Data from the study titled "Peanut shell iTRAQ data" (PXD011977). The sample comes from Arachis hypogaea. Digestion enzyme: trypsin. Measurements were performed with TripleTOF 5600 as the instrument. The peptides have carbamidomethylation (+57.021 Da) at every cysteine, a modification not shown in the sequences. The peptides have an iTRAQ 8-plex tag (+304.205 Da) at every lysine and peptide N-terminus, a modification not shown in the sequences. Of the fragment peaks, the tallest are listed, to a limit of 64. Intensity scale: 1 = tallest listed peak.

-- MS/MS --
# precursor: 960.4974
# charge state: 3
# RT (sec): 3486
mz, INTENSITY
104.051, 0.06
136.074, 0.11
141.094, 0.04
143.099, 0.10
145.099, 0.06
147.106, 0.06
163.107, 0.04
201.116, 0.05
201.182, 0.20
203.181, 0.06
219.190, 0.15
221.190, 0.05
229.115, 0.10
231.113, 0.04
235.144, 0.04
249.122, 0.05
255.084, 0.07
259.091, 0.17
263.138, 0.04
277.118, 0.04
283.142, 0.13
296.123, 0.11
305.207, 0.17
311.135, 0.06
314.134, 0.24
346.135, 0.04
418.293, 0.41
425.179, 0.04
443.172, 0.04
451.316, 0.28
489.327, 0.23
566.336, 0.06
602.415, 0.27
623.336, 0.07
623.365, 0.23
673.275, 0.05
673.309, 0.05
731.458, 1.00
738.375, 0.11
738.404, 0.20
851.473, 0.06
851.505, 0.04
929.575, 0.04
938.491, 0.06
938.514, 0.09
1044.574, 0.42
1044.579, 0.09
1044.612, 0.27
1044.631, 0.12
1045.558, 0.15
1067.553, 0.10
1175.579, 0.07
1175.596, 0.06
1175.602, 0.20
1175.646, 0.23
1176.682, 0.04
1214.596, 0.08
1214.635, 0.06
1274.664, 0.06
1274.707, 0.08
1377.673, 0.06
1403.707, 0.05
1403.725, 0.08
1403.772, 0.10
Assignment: IALEPTDMVEVYFESLDGDK [very strong]
Mods: only the fixed ones; Molecular formula: C115[13C]14H203N27[15N]2O42S; Calculated mass: 2878.4772 Da; Error: -2.4 ppm; Explained intensity: 56%; Backbone bonds with an ion: 18 of 19
Annotated peaks:
104.051  imm(M)
136.074  imm(Y)
229.115  internal VE
231.113  internal MV
235.144  internal VY-CO
249.122  internal FE-CO
263.138  internal VY
277.118  internal FE
296.123  internal PTD-H2O
314.134  internal PTD
418.293  b1
443.172  internal EPTD
451.316  y1
489.327  b2
566.336  y2
602.415  b3
623.365  y3
731.458  b4
738.404  y4
851.473  y5
929.575  b6
938.514  y6
1044.579  b7
1067.553  y7
1175.646  b8
1214.635  y8
1274.707  b9
1377.673  y9
1403.725  b10